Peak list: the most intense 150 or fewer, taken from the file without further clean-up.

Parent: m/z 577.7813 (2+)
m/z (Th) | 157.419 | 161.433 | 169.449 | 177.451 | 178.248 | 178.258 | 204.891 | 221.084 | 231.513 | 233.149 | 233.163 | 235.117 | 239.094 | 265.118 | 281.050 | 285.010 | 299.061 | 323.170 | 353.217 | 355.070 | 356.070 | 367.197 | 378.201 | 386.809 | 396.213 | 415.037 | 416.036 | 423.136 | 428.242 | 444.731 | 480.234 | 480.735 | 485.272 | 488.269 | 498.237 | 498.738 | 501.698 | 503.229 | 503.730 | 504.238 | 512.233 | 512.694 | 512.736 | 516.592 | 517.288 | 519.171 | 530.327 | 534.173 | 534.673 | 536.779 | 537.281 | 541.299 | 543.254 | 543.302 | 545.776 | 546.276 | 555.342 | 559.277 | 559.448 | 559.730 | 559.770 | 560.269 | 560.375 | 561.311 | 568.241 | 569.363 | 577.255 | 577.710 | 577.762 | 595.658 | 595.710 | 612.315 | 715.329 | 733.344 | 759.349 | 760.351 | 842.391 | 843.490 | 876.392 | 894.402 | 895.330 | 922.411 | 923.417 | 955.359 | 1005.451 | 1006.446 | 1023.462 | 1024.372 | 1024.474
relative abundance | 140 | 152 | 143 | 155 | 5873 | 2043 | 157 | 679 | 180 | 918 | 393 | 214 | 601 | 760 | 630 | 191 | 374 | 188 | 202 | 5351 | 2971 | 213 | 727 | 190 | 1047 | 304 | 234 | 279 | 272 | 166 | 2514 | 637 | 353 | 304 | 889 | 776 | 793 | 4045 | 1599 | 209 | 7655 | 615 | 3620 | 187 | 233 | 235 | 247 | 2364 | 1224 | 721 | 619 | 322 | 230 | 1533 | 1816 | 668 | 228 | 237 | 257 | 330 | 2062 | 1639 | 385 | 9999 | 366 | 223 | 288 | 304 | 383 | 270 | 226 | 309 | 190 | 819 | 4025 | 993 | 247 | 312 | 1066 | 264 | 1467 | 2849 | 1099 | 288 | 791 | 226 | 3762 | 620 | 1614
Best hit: FLDHVM[+15.9949]YTI
Match confidence: 99%
Monoisotopic mass: 1153.5478 Da
Error: +0.2 ppm
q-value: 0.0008
Residues the ladder does not order: F1-L2, D3-V5
Annotated peaks:
| m/z | ion |
|---|---|
| 233.149 | y2 |
| 233.163 | a2 |
| 378.201 | y3-18 |
| 396.213 | y3 |
| 503.229 | b8-18^2+ |
| 503.730 | b8-18^2+ isotope |
| 512.233 | b8^2+ |
| 512.736 | b8^2+ isotope |
| 543.254 | y4 |
| 612.315 | b5 |
| 759.349 | b6 |
| 760.351 | b6 isotope |
| 876.392 | y7-18 |
| 894.402 | y7 |
| 922.411 | b7 |
| 923.417 | b7 isotope |
| 1005.451 | b8-18 |
| 1006.446 | b8-18 isotope |
| 1023.462 | b8 |
| 1024.474 | b8 isotope |

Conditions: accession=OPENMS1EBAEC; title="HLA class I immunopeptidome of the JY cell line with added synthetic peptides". Sample species: Homo sapiens. Recorded for this sample: strain: JY cell line. There was no protease digestion in this experiment. Fragmentation used: CID.